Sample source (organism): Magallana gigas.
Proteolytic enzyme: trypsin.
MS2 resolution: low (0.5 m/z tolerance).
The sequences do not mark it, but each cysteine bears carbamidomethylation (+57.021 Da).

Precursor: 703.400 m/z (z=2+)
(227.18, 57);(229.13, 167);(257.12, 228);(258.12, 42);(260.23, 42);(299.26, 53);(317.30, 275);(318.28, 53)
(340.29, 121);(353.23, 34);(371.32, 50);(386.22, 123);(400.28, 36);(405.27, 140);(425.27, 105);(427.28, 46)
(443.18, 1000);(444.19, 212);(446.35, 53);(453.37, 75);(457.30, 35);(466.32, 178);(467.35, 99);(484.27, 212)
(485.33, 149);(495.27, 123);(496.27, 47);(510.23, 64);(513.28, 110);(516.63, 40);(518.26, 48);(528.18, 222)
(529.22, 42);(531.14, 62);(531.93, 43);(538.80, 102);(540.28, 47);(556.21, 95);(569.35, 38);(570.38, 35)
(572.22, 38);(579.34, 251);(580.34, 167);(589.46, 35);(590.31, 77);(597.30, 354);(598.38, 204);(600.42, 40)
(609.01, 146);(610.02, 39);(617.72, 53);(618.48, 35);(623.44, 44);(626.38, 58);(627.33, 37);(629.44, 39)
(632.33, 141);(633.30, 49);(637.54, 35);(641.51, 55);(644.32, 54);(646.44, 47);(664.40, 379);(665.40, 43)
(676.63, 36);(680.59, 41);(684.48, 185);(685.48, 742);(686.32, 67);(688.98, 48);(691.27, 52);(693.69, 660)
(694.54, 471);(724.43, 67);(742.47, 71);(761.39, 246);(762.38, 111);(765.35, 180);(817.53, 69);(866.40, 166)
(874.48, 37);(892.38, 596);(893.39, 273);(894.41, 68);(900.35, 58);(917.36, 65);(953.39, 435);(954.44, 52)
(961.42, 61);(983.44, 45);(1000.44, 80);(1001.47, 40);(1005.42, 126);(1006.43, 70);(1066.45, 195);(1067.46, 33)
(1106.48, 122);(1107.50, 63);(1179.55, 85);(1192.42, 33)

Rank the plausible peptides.
LLIISTTPYQEK
Confidence: 0.99

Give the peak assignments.
y5 = 664.40; y6 +T = 765.35; y7 +T = 866.40; y8 +S = 953.39; y9 +I = 1066.45; y10 +I = 1179.55; y10^2 = 590.31; b2 +LL = 227.18; b3 +I = 340.29; b4 +I = 453.37; b5 +S = 540.28; b6 +T = 641.51; b7 +T = 742.47; y3-18 = 386.22; b6-18 = 623.44; b7-18 = 724.43; y5 iso1 = 665.40; y8 iso1 = 954.44; y9 iso1 = 1067.46

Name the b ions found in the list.
b2, b3, b4, b5, b6 and b7.

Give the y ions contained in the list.
y5, y6, y7, y8, y9 and y10.

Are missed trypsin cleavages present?
Missed sites: 0.